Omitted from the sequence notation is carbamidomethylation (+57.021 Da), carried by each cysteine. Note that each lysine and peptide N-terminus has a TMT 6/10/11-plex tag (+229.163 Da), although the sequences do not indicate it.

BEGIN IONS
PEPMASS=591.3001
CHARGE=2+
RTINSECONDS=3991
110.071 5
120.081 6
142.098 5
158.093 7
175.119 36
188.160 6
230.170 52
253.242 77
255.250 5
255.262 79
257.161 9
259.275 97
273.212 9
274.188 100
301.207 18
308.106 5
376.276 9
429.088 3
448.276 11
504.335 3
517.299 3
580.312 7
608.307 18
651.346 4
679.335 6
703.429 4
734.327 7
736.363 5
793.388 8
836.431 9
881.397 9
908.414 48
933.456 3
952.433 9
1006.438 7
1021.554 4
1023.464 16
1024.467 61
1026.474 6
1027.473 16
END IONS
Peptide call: AFCAGGDVR [99%]
Monoisotopic mass: 1180.5862 Da | Mass error: -0.5 ppm | Intensity explained: 44% | Cleavages seen: 7 of 8 | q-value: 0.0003 | From protein: 3-hydroxyisobutyryl-CoA hydrolase, mitochondrial (MGAL_10B003007, A0A8B6DLS0) | Species: Mytilus galloprovincialis | Precursor neutral mass: 1180.586 Da | Order not shown by the fragments: A4-G5
Marked peaks: Imm-F at 120.081, y1-NH3+ at 158.093, y1+ at 175.119, cleaved tag at 230.170, y2-NH3+ at 257.161, a1+ at 273.212, y2+ at 274.188, b1+ at 301.207, b2+ at 448.276, a3+ at 580.312, b3+ at 608.307, y7+ at 734.327, b5+ at 736.363, b6+ at 793.388, y8+ at 881.397, b7+ at 908.414

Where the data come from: Sample origin: Mytilus galloprovincialis. Conditions of this sample: run type: fraction series; material: gills; mixed conditions: control, solvent control (acetone) and TDCPP 10 µg/L at 7 and 28 days; extract: high pH reversed-phase peptide fraction; fraction: fraction 4. The digesting enzyme was trypsin. The measurements were made on LTQ Orbitrap Elite.